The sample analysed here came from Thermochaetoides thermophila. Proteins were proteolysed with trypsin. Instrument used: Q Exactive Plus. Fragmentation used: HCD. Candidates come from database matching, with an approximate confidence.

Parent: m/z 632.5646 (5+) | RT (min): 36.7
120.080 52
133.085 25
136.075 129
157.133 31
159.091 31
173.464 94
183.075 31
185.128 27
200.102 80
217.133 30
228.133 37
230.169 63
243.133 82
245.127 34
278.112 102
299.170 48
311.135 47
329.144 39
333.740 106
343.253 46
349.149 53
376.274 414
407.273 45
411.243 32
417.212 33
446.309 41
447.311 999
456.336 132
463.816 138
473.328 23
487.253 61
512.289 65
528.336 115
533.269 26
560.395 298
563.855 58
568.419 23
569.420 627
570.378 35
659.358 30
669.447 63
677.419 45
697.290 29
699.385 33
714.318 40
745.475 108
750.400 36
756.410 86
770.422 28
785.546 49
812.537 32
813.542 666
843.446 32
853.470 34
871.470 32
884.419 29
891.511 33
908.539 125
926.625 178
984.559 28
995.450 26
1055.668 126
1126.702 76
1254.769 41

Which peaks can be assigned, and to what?
376.274: y1 +K(tmt); 447.311: y2 +A; 560.395: y3 +L; 745.475: y5 +NA; 908.539: y6 +Y; 343.253: b1 +(tmt)-L; 456.336: b2 +L; 569.420: b3 +L; 813.542: b5 +PF; 926.625: b6 +L; 1055.668: b7 +E; 1126.702: b8 +A; 1254.769: b9 +Q; 891.511: y6-NH3; 785.546: a5; 157.133: int(AI-CO); 185.128: int(AI); 200.102: int(AQ); 217.133: int(PF-CO); 228.133: int(QV); 243.133: int(LE); 245.127: int(PF); 278.112: int(YN); 299.170: int(AQV); 311.135: int(EAQ-H2O); 329.144: int(EAQ); 349.149: int(YNA); 487.253: int(PFLE); 120.080: immonium F; 136.075: immonium Y; 230.169: cleaved tag

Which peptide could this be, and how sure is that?
(tmt)-LLLPFLEAQVASGNQQQAIYNALAK(tmt)
Estimated confidence: 0.99

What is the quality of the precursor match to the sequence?
m/z (calc) = 632.5654; error = -1.2 ppm.

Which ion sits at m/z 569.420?
The peak at m/z 569.420 is the ion b3, which here means the first 3 residues (LLL), charge 1+.

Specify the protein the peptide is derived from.
Clathrin heavy chain (CTHT_0072960, G0SHQ1, Chaetomium thermophilum), residues 865 to 889.

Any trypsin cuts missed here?
Zero missed sites.